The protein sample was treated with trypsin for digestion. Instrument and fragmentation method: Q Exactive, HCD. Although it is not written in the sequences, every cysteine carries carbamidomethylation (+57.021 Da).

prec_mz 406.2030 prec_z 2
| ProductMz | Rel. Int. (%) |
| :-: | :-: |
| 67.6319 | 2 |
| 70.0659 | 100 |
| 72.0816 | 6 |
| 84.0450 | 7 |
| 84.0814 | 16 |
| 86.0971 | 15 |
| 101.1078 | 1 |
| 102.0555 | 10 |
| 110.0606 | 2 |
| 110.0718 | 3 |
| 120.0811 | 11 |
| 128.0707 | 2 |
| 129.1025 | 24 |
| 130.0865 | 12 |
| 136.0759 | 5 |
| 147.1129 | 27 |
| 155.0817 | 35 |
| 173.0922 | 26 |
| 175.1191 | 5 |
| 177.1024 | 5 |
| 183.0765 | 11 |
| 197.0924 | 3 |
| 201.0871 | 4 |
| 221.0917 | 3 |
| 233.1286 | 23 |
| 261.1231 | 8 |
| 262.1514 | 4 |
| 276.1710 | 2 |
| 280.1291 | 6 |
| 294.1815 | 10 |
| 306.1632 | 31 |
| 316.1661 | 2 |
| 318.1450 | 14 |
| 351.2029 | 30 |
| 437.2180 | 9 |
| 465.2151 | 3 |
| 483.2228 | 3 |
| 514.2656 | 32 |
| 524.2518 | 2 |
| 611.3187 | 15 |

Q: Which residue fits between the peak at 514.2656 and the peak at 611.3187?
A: For a gap of 97.0531, the match is proline (P), with residue mass 97.0528.

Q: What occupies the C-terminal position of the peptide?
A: Residue: lysine (K).

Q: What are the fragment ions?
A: 147.1129 -> y1+, 294.1815 -> y2+, 351.2029 -> y3+, 514.2656 -> y4+, 611.3187 -> y5+, 306.1632 -> y5++, 201.0871 -> b2+, 129.1025 -> y1-H2O+, 130.0865 -> y1-NH3+, 276.1710 -> y2-H2O+, 183.0765 -> b2-H2O+, 280.1291 -> b3-H2O+, 102.0555 -> a1+, 173.0922 -> a2+, 221.0917 -> int YG, 233.1286 -> int PY-CO, 261.1231 -> int PY, 318.1450 -> int PYG, 465.2151 -> int PYGF, 70.0659 -> Imm-P, 84.0450 -> Imm-E-H2O, 84.0814 -> Imm-K-NH3, 101.1078 -> Imm-K, 120.0811 -> Imm-F, 136.0759 -> Imm-Y

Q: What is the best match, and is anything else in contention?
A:
1. EAPYGFK (secure, 99%)

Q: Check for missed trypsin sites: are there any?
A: No site was missed.

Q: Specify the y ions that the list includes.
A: y1, y2, y3, y4 and y5.